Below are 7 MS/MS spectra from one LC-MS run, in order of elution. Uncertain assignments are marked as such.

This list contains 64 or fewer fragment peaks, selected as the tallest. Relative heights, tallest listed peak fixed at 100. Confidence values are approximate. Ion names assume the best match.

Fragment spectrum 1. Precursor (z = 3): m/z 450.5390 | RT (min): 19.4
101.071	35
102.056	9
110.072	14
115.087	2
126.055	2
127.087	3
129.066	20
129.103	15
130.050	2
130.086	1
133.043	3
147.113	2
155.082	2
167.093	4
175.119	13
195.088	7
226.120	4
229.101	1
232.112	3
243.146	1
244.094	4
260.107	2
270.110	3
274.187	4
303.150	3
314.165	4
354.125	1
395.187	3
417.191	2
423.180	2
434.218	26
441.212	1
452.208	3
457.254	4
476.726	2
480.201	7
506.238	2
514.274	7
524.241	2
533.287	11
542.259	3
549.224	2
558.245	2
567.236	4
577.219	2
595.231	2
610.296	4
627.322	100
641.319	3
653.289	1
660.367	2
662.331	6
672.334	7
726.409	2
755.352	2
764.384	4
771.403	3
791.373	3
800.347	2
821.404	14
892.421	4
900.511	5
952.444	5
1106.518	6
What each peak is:
| m/z | ion |
|---|---|
| 627.322 | y6 |
| 101.071 | a2 |
| 129.066 | b2 |
| 110.072 | H immonium |
| 821.404 | y8 |
| 175.119 | y1 |
| 514.274 | y5 |
| 195.088 | int(GH) |
| 1106.518 | y11 |
| 952.444 | y9 |
| 167.093 | int(GH-CO) |
| 457.254 | y4 |
| 610.296 | y6-NH3 |
| 764.384 | y7 |
| 244.094 | b3 |
| 226.120 | int(PQ) |
| 314.165 | y6^2 |
| 127.087 | int(GP-CO) |
| 270.110 | int(DGP) |
| 155.082 | int(GP) |
| 423.180 | int(PMGH) |
| 476.726 | y9^2 |
| 229.101 | int(PM) |
Hits:
1. GADGPMGHP(ox)GPQGR, fair

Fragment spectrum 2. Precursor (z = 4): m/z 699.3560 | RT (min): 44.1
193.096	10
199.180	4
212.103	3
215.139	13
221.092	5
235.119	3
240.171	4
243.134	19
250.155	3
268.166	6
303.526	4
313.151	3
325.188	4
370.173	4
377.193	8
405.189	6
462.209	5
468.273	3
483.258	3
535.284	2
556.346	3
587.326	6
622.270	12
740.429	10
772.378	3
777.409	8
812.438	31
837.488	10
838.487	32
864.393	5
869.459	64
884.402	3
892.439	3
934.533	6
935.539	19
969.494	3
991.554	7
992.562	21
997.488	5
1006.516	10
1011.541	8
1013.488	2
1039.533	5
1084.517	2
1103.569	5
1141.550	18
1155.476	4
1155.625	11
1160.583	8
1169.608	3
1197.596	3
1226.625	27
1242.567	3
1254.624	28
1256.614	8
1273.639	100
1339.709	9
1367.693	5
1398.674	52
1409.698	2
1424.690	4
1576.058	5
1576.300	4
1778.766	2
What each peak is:
| m/z | ion |
|---|---|
| 1273.639 | y13 |
| 869.459 | y9 |
| 812.438 | y8 |
| 1226.625 | y26-H2O^2 |
| 1006.516 | y10 |
| 1160.583 | y12 |
| 1011.541 | a11 |
| 1256.614 | y13-NH3 |
| 405.189 | int(P(ox)GPH) |
| 268.166 | b3 |
| 587.326 | y6 |
| 1103.569 | y11 |
| 462.209 | int(P(ox)GPHG) |
| 1039.533 | b11 |
| 240.171 | a3 |
| 325.188 | b4 |
| 370.173 | int(P(ox)GAAG) |
| 250.155 | b3-H2O |
| 235.119 | int(PH) |
| 313.151 | int(P(ox)GAA) |
| 483.258 | int(P(ox)GAAGI) |
Hits:
1. GPLGSIGRP(ox)GMP(ox)GAAGIP(ox)GPHGPQGGQGLR, speculative
2. GPLGSIGRPGM(ox)P(ox)GAAGIP(ox)GPHGPQGGQGLR, speculative

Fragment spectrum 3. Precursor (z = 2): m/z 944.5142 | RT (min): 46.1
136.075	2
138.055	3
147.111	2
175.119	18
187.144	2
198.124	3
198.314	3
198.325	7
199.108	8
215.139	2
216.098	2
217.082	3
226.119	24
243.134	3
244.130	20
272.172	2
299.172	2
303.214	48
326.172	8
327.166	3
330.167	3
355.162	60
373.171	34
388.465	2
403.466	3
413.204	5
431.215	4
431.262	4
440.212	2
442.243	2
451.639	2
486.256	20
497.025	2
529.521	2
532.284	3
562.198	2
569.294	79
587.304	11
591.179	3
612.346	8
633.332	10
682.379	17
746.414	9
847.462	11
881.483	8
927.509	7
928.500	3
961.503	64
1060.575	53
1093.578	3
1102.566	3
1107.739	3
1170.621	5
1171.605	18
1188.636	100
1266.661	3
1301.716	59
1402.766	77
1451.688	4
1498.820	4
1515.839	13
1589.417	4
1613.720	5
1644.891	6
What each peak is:
| m/z | ion |
|---|---|
| 1188.636 | y10 |
| 569.294 | b5-H2O |
| 1402.766 | y12 |
| 961.503 | y8 |
| 355.162 | b3-H2O |
| 1301.716 | y11 |
| 1060.575 | y9 |
| 303.214 | y2 |
| 373.171 | b3 |
| 226.119 | b2-H2O |
| 486.256 | b4 |
| 244.130 | b2 |
| 1171.605 | y10-NH3 |
| 175.119 | y1 |
| 682.379 | b6-H2O |
| 1515.839 | y13 |
| 587.304 | b5 |
| 847.462 | y7 |
| 633.332 | y5 |
| 746.414 | y6 |
| 927.509 | b8 |
| 1644.891 | y14 |
| 1170.621 | y10-H2O |
| 431.215 | int(SELT) |
| 1498.820 | y13-NH3 |
| 532.284 | y4 |
| 217.082 | int(SE) |
| 330.167 | int(SEL) |
| 243.134 | int(EL) |
| 187.144 | int(LT-CO) |
| 215.139 | int(LT) |
| 216.098 | int(NT) |
Hits:
1. (cam)-VSELTIQVNTLTNDKR, fair

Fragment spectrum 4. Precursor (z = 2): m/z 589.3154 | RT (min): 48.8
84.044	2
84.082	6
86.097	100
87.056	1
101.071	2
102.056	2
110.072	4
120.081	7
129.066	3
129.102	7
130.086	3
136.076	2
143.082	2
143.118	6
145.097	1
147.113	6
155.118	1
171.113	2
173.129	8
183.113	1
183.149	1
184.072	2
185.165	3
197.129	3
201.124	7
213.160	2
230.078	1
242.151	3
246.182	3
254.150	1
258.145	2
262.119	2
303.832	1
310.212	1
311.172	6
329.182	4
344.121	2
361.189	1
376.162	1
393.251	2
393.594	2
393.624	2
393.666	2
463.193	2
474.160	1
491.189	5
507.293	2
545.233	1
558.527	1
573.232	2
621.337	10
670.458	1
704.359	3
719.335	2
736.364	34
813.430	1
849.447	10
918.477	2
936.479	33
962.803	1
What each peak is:
| m/z | ion |
|---|---|
| 86.097 | L/I immonium |
| 736.364 | y6 |
| 936.479 | y8 |
| 621.337 | y5 |
| 849.447 | y7 |
| 173.129 | int(IS-CO) |
| 120.081 | F immonium |
| 201.124 | int(IS) |
| 129.102 | y1-H2O |
| 84.082 | K-NH3 immonium |
| 311.172 | y5^2 |
| 147.113 | y1 |
| 143.118 | int(GI-CO) |
| 491.189 | int(N(deam)NNF) |
| 329.182 | b4 |
| 130.086 | y1-NH3 |
| 129.066 | b2 |
| 246.182 | y2 |
| 242.151 | b3 |
| 344.121 | int(N(deam)NN) |
| 918.477 | y8-H2O |
| 719.335 | y6-NH3 |
| 393.251 | y3 |
| 258.145 | int(GIS) |
| 507.293 | y4 |
| 262.119 | int(NF) |
| 101.071 | a2 |
| 171.113 | int(GI) |
| 183.113 | int(IS-H2O) |
| 87.056 | N immonium |
| 376.162 | int(NNF) |
| 361.189 | int(NFV) |
| 230.078 | int(N(deam)N) |
Hits:
1. AGISLN(deam)NNFVK, fair
2. AGISLNN(deam)NFVK, speculative

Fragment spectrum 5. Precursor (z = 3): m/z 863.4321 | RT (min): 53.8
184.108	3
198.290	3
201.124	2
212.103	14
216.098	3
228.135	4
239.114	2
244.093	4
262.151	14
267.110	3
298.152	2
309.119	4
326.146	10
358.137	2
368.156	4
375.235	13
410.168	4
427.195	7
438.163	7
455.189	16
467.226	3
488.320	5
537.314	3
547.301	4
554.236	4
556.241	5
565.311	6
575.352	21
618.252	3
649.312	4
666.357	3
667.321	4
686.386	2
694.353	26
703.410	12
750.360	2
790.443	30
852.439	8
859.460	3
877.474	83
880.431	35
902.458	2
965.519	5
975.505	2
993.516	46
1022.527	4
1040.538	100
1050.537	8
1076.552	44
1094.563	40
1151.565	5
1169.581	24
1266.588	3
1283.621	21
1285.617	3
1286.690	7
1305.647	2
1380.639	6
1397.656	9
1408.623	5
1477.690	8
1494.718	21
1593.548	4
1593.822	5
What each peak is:
| m/z | ion |
|---|---|
| 1040.538 | y9 |
| 877.474 | y8 |
| 993.516 | b9 |
| 1076.552 | b10-H2O |
| 1094.563 | b10 |
| 880.431 | b8 |
| 790.443 | y7 |
| 694.353 | b7 |
| 1169.581 | y10 |
| 1494.718 | y13 |
| 575.352 | y5 |
| 1283.621 | y11 |
| 455.189 | int(PNNE) |
| 262.151 | y2 |
| 212.103 | int(PN) |
| 375.235 | y3 |
| 703.410 | y6 |
| 326.146 | int(PNN) |
| 1397.656 | y12 |
| 1477.690 | y13-NH3 |
| 852.439 | a8 |
| 427.195 | int(TPNN) |
| 1380.639 | y12-NH3 |
| 565.311 | b6 |
| 488.320 | y4 |
| 965.519 | a9 |
| 1151.565 | y10-H2O |
| 228.135 | b3 |
| 368.156 | int(THE) |
| 1022.527 | y9-H2O |
| 554.236 | int(THEW) |
| 547.301 | b6-H2O |
| 244.093 | int(NE) |
| 859.460 | y8-H2O |
| 618.252 | int(PNNEY) |
| 1266.588 | y11-NH3 |
| 216.098 | int(SQ) |
| 666.357 | a7 |
| 184.108 | int(PN-CO) |
| 267.110 | int(HE) |
| 467.226 | int(VTHE) |
| 537.314 | a6 |
| 358.137 | int(NNE) |
| 686.386 | y6-NH3 |
| 975.505 | b9-H2O |
| 201.124 | int(VT) |
| 239.114 | int(TH) |
Hits:
1. GGLVTHEWITPNNEYSSQSIISR, fair

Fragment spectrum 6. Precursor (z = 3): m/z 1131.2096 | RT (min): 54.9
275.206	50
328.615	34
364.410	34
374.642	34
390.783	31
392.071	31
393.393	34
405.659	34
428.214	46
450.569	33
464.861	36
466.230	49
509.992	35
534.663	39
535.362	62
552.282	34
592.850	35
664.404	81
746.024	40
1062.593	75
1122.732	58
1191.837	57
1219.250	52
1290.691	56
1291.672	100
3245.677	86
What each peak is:
| m/z | ion |
|---|---|
| 1291.672 | y11 |
| 664.404 | y5 |
| 1062.593 | y9 |
| 535.362 | y4 |
| 275.206 | y2 |
| 466.230 | b5-H2O |
| 428.214 | int(PTTQ) |
Hits:
1. PSPTTQTVNVSNGSNC(cam)DDLLNN(deam)GNNIEFLKK, speculative
2. PSPTTQTVNVSN(deam)GSNC(cam)DDLLNNGNNIEFLKK, speculative

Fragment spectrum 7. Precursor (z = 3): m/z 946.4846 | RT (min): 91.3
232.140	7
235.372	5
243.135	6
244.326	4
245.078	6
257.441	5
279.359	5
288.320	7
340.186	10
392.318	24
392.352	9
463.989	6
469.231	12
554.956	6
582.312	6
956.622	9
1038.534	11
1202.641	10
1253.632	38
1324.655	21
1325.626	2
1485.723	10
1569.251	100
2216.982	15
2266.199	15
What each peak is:
| m/z | ion |
|---|---|
| 1253.632 | y11 |
| 1324.655 | y12 |
| 469.231 | b4 |
| 1038.534 | y9 |
| 340.186 | b3 |
| 232.140 | y2 |
| 582.312 | b5 |
Hits:
1. PIEELFVQSIDELASQIELAHQN(deam)GR, good

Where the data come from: Sample: Schistosoma mansoni. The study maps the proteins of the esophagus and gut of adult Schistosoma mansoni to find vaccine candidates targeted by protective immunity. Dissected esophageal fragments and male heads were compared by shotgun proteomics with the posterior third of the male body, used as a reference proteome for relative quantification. Experimental condition: material: esophageal fragment; time: adult, 45 days after mouse infection. Protein digestion was performed with trypsin.